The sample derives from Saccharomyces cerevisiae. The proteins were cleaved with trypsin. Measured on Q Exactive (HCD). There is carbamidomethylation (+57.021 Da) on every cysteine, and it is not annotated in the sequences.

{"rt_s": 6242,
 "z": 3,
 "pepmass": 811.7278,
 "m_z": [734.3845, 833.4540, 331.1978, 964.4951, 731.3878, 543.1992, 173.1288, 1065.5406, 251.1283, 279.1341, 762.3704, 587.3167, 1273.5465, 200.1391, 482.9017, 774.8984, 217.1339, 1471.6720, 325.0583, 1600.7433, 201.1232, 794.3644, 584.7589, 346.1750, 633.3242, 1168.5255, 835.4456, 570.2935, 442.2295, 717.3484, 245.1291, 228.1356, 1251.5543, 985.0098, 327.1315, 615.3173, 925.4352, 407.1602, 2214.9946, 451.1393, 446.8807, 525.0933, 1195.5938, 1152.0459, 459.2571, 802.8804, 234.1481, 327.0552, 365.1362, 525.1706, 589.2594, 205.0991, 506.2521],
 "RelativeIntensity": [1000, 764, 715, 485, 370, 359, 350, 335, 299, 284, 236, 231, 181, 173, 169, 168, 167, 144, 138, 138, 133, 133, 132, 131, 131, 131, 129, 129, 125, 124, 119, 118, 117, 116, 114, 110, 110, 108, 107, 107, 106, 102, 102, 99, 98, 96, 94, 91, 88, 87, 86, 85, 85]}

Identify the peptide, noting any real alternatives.
#1 SLPFTSSLEYNETMVFQQPSK: almost certain

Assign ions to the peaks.
173.13 (a2), 201.12 (b2), 217.13 (int. PF-CO), 234.15 (y2), 245.13 (int. PF), 331.20 (y3), 346.18 (int. PFT), 407.16 (int. EYN), 442.23 (y4-NH3), 459.26 (y4), 570.29 (y5-NH3), 587.32 (y5), 615.32 (b6-H2O), 633.32 (b6), 734.38 (y6), 964.50 (y8), 1065.54 (y9)

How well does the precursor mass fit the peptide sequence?
theoretical_mz=811.7263; error=+1.9 ppm.

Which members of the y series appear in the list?
y2, y3, y4, y5, y6, y8 and y9.

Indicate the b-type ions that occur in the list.
b2 and b6.

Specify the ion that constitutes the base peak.
You are looking at y6 at m/z 734.3845, which corresponds to the last 6 residues (FQQPSK), charge 1+.